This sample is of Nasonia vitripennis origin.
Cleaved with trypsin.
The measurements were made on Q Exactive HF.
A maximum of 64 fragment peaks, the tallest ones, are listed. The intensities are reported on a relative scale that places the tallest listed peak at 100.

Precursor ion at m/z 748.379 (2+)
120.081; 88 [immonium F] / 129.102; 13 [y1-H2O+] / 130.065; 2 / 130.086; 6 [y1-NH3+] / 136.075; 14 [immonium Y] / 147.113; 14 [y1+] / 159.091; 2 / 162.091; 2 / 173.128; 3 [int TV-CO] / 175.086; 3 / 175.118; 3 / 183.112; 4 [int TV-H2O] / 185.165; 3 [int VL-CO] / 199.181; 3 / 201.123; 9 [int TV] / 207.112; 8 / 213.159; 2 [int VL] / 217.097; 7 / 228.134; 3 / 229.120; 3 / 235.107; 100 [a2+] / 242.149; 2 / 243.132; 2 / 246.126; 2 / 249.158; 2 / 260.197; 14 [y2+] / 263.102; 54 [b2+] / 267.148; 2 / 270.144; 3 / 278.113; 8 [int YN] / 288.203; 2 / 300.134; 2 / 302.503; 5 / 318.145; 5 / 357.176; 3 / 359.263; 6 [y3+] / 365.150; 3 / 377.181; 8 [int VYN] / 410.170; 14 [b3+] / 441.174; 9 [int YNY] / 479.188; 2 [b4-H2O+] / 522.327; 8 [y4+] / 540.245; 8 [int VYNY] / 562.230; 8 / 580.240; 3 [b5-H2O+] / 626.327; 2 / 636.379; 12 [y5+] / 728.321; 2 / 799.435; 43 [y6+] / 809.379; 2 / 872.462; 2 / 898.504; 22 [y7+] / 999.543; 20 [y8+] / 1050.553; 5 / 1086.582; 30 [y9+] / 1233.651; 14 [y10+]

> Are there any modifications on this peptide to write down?
Nope.

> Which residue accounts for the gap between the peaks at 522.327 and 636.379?
The step is 114.052; asparagine (N) has residue mass 114.043 and matches it.

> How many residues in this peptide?
A total of 12 residues.

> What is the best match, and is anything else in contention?
DFFSTVYNYVLK
Probability correct: 99%
Lower-ranked matches: none

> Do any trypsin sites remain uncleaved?
None present.

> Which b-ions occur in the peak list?
b2 and b3.

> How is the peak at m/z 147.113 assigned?
The ion observed at m/z 147.113 is y1+. It represents the last residue (K), charge 1+.